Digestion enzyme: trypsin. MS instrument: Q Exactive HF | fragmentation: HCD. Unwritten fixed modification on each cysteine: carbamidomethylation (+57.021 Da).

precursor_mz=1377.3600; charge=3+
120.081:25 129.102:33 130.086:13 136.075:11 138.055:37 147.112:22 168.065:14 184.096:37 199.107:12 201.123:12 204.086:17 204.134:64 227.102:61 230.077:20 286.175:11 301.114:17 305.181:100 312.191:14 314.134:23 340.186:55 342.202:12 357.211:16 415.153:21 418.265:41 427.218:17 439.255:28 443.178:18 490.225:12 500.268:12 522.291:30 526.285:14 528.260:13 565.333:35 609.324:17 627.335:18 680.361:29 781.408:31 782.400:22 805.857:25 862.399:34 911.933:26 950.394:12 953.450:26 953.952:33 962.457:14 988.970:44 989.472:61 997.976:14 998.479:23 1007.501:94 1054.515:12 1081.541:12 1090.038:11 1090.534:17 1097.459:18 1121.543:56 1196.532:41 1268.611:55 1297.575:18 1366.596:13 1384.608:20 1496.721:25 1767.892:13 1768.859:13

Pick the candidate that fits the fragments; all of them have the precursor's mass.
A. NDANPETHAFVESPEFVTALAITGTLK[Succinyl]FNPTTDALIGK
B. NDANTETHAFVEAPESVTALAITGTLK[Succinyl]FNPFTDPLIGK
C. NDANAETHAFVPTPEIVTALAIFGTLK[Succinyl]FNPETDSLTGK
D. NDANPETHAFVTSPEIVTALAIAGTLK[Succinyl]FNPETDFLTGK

NDANPETHAFVTSPEIVTALAIAGTLK[Succinyl]FNPETDFLTGK, candidate D.

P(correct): 99%
Matched peaks:
- immonium F, 120.081
- y1-H2O, 129.102
- y1-NH3, 130.086
- y1, 147.112
- PE-CO internal, 199.107
- y4-NH3++, 201.123
- y2, 204.134
- PE internal, 227.102
- b2, 230.077
- TAL internal, 286.175
- b3, 301.114
- y3, 305.181
- SPE internal, 314.134
- PEI internal, 340.186
- LK[Succinyl] internal, 342.202
- TALA internal, 357.211
- b4, 415.153
- y4, 418.265
- SPEI internal, 427.218
- PEIV internal, 439.255
- PETD internal, 443.178
- K[Succinyl]FN internal, 490.225
- GTLK[Succinyl] internal, 500.268
- y5, 565.333
- y6, 680.361
- y7, 781.408
- b15++, 805.857
- b16++, 862.399
- b17++, 911.933
- b9, 950.394
- b18-H2O++, 953.450
- b18-H2O++ M+1, 953.952
- b18++, 962.457
- b19-H2O++, 988.970
- b19-H2O++ M+1, 989.472
- b19++, 997.976
- b19++ M+1, 998.479
- y9, 1007.501
- b20++, 1054.515
- b21++, 1090.038
- b21++ M+1, 1090.534
- b10, 1097.459
- y10, 1121.543
- b11, 1196.532
- y11, 1268.611
- b12, 1297.575
- b13-H2O, 1366.596
- b13, 1384.608
- y12, 1496.721